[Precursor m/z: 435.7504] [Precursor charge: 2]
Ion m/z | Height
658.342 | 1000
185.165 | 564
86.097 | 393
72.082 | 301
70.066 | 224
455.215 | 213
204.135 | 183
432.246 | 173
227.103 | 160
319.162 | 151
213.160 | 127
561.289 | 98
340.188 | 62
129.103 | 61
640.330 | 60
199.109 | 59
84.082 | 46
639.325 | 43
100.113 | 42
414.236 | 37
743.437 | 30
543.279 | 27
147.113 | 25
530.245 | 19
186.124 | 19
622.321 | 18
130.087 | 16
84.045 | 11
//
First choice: VIPELDGK
Probability: 99%
Modifications: none
Calculated mass: 869.4858 Da
Precursor error: +0.5 ppm
Intensity explained: 96%
Bond coverage: 6 of 7
Source protein: Type I glyceraldehyde-3-phosphate dehydrogenase (TUM16652_23250, A0ABD0BQG0)
Observed mass: 869.486 Da
Order not fixed by the main ion series: V1-I2
Identified fragments: {"y1": 147.113, "y2": 204.135, "y3": 319.162, "y4": 432.246, "y5": 561.289, "y6": 658.342, "b2": 213.160, "y1-H2O": 129.103, "y1-NH3": 130.087, "y2-H2O": 186.124, "y4-H2O": 414.236, "y5-H2O": 543.279, "y6-H2O": 640.330, "a2": 185.165, "internal PE-CO": 199.109, "internal PE": 227.103, "internal IPE": 340.188, "internal PELD": 455.215, "immonium P": 70.066, "immonium V": 72.082, "immonium E-H2O": 84.045, "immonium K-NH3": 84.082, "immonium L/I": 86.097}

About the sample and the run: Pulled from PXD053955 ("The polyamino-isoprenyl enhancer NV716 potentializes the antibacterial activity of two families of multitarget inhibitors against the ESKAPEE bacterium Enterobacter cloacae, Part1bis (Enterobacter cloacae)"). Taxon: Enterobacter cloacae. Sample details: strain: ATCC 23355; material: cell lysate; extract: streptavidin enrichment of click-labelled proteins. Proteins were subjected to digestion with trypsin. The peptides were measured on Q Exactive Plus. Processing: isotope clusters collapsed and converted to charge 1; other peaks left as measured.